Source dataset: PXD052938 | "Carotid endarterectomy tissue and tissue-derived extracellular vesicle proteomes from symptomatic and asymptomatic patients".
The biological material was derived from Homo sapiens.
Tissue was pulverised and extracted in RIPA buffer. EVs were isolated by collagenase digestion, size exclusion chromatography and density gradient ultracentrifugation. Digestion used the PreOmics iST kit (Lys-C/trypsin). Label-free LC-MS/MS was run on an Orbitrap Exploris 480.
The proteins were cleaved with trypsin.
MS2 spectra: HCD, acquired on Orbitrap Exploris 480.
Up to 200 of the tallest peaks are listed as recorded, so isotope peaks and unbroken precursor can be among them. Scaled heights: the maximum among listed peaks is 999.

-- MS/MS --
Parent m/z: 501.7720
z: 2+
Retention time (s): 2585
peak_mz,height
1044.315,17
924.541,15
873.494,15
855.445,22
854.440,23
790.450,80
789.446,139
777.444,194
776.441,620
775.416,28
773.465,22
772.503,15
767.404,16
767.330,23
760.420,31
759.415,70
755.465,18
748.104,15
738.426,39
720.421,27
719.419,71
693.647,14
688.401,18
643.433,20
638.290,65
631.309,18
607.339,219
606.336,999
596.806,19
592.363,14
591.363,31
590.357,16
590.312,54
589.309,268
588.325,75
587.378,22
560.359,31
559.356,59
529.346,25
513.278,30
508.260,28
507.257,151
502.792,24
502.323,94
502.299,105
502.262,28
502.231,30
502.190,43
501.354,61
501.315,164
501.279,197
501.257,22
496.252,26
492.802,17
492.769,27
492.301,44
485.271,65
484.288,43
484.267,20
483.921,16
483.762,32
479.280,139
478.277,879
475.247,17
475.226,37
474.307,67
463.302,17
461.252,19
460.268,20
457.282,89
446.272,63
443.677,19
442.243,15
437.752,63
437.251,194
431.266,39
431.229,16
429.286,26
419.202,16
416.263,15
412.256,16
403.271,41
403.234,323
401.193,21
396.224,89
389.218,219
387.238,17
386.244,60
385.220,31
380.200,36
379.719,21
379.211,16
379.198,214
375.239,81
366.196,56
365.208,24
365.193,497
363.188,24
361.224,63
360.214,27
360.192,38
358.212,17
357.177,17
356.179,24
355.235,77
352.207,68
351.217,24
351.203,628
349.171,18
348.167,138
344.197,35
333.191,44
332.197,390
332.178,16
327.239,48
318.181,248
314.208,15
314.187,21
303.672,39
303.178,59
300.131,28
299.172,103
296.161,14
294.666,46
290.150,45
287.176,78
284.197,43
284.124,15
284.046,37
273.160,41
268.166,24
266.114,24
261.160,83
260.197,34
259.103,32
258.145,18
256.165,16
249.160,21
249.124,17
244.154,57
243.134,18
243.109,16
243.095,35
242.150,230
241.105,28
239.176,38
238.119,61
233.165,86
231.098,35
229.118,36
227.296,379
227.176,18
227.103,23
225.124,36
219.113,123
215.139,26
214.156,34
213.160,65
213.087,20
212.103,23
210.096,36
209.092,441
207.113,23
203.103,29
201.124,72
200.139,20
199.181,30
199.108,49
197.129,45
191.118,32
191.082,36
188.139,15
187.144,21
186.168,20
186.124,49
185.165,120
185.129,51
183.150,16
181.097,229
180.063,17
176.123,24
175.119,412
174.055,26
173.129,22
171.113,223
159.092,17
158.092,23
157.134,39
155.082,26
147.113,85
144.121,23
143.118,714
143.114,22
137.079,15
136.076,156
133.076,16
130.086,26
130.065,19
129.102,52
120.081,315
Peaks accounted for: 175.119 y(1) | 365.193 y(2) | 478.277 y(3) | 606.336 y(4) | 303.672 y(4)²⁺ | 719.419 y(5) | 360.214 y(5)²⁺ | 776.441 y(6) | 873.494 y(7) | 437.251 y(7)²⁺ | 227.103 b(2) | 284.124 b(3) | 158.092 y(1)-NH3 | 348.167 y(2)-NH3 | 460.268 y(3)-H2O | 461.252 y(3)-NH3 | 588.325 y(4)-H2O | 589.309 y(4)-NH3 | 759.415 y(6)-NH3 | 209.092 b(2)-H2O | 266.114 b(3)-H2O | 379.198 b(4)-H2O | 507.257 b(5)-H2O | 199.108 a(2) | 492.769 precursor-H2O²⁺ | 268.166 PGL internal | 299.172 GLQ internal | 355.235 LQI internal | 396.224 PGLQ internal | 412.256 GLQI internal | 159.092 W immonium | 176.123 y(1) iso1 | 210.096 b(2)-H2O iso1 | 349.171 y(2)-NH3 iso1 | 366.196 y(2) iso1 | 380.200 b(4)-H2O iso1 | 437.752 y(7)²⁺ iso1 | 479.280 y(3) iso1 | 508.260 b(5)-H2O iso1 | 590.312 y(4)-NH3 iso1 | 607.339 y(4) iso1 | 720.421 y(5) iso1 | 760.420 y(6)-NH3 iso1 | 777.444 y(6) iso1
Candidate: EPGLQIW[Trp->Kynurenin]R
Match confidence: 0.90
Other contenders: nothing close
Mods: oxidation to kynurenine on W7
Elemental formula: C45H71N13O13
Intensity explained: 41%
Precursor neutral mass: 1001.529 Da
Order not fixed by the main ion series: none